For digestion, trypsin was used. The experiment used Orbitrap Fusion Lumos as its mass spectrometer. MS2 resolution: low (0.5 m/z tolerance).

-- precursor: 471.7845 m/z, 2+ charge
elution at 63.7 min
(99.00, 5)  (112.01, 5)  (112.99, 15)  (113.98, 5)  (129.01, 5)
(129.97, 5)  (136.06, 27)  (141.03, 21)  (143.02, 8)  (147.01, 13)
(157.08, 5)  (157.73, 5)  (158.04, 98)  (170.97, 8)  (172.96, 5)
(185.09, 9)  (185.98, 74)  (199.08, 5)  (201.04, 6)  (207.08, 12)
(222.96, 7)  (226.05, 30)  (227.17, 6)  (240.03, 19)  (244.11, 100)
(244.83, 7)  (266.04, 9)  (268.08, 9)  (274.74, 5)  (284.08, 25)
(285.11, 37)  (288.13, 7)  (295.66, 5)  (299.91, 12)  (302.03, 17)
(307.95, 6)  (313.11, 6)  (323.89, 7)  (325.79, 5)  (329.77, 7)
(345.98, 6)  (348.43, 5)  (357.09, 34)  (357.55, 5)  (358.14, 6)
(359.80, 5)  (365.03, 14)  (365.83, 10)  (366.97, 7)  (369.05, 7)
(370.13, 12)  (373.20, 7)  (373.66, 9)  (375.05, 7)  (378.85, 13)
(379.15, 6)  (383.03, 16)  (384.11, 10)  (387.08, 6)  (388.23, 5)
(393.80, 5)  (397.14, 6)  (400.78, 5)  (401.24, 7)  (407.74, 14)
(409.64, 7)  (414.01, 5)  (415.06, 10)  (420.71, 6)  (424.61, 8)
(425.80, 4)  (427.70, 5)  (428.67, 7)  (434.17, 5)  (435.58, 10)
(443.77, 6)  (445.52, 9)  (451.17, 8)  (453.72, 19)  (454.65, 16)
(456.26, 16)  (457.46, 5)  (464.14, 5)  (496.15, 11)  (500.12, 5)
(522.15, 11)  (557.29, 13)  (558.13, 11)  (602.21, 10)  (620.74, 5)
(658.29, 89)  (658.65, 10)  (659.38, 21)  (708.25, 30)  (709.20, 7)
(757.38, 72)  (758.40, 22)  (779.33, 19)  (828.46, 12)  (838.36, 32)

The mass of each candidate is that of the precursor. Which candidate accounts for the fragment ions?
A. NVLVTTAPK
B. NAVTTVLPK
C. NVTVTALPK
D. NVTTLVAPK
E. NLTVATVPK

Option: B; peptide: NAVTTVLPK.

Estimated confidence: 99%
Peak labels: 244.11 (y(2)+) | 158.04 (a(2)+) | 658.29 (y(6)+) | 185.98 (b(2)+) | 757.38 (y(7)+) | 285.11 (b(3)+) | 357.09 (y(3)+) | 226.05 (y(2)-H2O+) | 758.40 (y(7)+ M+1) | 779.33 (b(8)-NH3+) | 456.26 (y(4)+) | 557.29 (y(5)+) | 147.01 (y(1)+) | 828.46 (y(8)+) | 268.08 (b(3)-NH3+) | 369.05 (b(4)-NH3+) | 129.97 (y(1)-NH3+) | 129.01 (y(1)-H2O+)